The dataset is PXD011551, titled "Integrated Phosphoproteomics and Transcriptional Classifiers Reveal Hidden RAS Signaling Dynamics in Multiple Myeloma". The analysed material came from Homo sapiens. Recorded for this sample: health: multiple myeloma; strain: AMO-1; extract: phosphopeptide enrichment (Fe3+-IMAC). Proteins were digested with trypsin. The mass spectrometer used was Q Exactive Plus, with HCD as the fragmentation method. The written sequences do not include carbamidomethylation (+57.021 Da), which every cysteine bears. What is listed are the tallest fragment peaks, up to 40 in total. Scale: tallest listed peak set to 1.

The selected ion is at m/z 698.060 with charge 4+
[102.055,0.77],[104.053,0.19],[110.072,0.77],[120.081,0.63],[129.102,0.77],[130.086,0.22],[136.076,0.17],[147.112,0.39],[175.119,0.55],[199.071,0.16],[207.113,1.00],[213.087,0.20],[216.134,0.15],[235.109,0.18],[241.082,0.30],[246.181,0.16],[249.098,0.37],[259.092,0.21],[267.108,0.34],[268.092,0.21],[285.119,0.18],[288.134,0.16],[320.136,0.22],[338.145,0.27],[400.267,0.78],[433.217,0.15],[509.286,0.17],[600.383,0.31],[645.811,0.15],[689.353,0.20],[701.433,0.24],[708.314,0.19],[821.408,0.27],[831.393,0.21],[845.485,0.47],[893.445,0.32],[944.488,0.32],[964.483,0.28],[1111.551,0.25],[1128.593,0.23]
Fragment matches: imm E = 102.06, imm M = 104.05, imm F = 120.08, y(1) = 175.12, a(2) = 207.11, b(2) = 235.11, y(3) = 400.27, y(10)(2+) = 509.29, y(5) = 600.38, y(6) = 701.43, b(6) = 708.31, b(7) = 821.41, y(8) = 845.49, y(11)-H2O = 1128.59
Proposed peptides:
#1 SFSKEELMS(+79.97)S(+79.97)DLEETAGSTSIPKR: 0.75
#2 SFSKEELMS(+79.97)SDLEET(+79.97)AGSTSIPKR: 0.10
#3 SFSKEELMSS(+79.97)DLEET(+79.97)AGSTSIPKR: 0.05
Localization is not certain.
From protein: Nucleolar protein 56 (NOP56, O00567) | Precursor neutral mass: 2788.211 Da